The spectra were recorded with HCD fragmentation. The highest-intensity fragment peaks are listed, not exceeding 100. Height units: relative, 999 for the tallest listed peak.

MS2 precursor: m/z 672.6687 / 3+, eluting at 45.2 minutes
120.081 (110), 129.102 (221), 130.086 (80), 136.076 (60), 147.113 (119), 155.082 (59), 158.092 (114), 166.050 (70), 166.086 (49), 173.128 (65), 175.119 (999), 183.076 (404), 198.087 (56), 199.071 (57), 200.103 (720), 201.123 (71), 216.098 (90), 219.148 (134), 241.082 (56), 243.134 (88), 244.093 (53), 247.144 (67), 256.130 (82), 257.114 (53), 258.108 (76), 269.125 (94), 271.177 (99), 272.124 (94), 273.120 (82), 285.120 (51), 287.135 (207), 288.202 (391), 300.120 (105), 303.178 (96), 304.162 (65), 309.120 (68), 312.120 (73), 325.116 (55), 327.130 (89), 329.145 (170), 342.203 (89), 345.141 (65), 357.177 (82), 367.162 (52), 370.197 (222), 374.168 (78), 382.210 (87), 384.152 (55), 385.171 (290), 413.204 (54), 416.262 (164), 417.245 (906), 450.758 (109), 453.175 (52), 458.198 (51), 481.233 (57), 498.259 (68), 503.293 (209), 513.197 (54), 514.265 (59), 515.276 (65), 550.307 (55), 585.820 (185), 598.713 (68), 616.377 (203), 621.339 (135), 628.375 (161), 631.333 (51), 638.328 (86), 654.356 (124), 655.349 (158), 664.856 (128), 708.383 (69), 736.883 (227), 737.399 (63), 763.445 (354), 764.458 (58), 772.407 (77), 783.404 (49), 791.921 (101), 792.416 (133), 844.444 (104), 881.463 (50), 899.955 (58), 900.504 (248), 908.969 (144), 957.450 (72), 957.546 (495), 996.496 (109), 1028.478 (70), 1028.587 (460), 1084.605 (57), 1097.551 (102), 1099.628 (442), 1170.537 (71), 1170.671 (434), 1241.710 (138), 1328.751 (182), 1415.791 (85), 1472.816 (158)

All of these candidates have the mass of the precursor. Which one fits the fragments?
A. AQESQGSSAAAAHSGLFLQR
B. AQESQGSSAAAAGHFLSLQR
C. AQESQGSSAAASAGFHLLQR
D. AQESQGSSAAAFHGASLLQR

It is B, AQESQGSSAAAAGHFLSLQR.

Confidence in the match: near certain, 99%
Peak identities:
175.119	y1
200.103	b2
183.076	b2-NH3
763.445	y6
900.504	y7
736.883	y15^2
503.293	y4
616.377	y5
585.820	y11^2
329.145	b3
416.262	y3
621.339	y12^2
664.856	y13^2
158.092	y1-NH3
120.081	imm(F)
450.758	y7^2
303.178	y2
327.130	internal-QES-H2O
273.120	internal-SQG
312.120	b3-NH3
345.141	internal-QES
550.307	y10^2